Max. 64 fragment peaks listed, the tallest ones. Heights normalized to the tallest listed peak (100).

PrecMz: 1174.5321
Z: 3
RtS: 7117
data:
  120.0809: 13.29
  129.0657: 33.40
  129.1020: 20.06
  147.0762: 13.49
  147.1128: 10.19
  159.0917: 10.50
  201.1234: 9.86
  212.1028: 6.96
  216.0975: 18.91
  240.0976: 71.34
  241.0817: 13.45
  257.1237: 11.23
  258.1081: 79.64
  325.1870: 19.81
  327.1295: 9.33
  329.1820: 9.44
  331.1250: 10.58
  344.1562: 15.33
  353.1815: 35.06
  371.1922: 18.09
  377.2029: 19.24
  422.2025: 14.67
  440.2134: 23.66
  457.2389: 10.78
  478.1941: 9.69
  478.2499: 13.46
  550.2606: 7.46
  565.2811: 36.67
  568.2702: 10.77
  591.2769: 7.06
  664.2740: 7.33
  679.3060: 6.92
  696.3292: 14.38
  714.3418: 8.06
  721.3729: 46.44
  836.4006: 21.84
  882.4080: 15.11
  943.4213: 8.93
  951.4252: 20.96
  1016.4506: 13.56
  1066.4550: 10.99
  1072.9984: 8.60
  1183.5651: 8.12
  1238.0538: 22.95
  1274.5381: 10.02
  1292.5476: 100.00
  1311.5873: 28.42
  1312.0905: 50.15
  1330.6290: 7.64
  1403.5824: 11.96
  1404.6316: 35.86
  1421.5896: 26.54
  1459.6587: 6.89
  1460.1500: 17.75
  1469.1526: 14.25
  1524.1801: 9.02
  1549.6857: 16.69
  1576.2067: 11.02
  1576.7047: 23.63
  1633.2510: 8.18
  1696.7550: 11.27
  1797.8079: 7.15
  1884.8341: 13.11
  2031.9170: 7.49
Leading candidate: EQLSQQWFSQDIFSTFKEPEDDN[Deamidated]GVSTTEK (prob. 99%)
Molecular formula: C154H225N37O58
Monoisotopic mass: 3520.5794 Da
Precursor mass error: -1.4 ppm
Matched intensity: 86%
Bonds covered: 21 of 29
Species: Marchantia polymorpha
Observed mass: 3520.574 Da
Residues whose order the peaks leave open: E1-Q2, S4-Q6, S9-D11, P19-E20, G24-V25, T28-E29
Fragment assignments:
120.08: Imm-F
129.10: y1-H2O
147.11: y1
159.09: Imm-W
201.12: internal-LS
216.10: internal-SQ
240.10: b2-H2O
241.08: b2-NH3
257.12: internal-QQ
258.11: b2
329.18: internal-QLS
331.13: internal-SQD
344.16: internal-SQQ
353.18: b3-H2O
371.19: b3
377.20: y3
440.21: b4-H2O
457.24: internal-QLSQ
478.19: internal-FSQD
478.25: y4
565.28: y5
568.27: b5-H2O
696.33: b6-H2O
714.34: b6
721.37: y7
836.40: y8
882.41: b7-H2O
951.43: y9
1016.45: y18^2
1066.46: y10
1073.00: y19^2
1238.05: y22^2
1274.54: y12-H2O
1292.55: y12
1311.59: y23^2
1312.09: y23^2 iso1
1403.58: y13-H2O
1404.63: y24^2
1421.59: y13
1459.66: y25-H2O^2
1460.15: y25-NH3^2
1524.18: y26-NH3^2
1549.69: y14
1576.21: y27^2
1576.70: y27^2 iso1
1696.76: y15
1797.81: y16
1884.83: y17
2031.92: y18

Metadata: Material from Marchantia polymorpha was analysed. For digestion, trypsin was used. The instrument was Orbitrap Exploris 480, and the fragmentation method was HCD.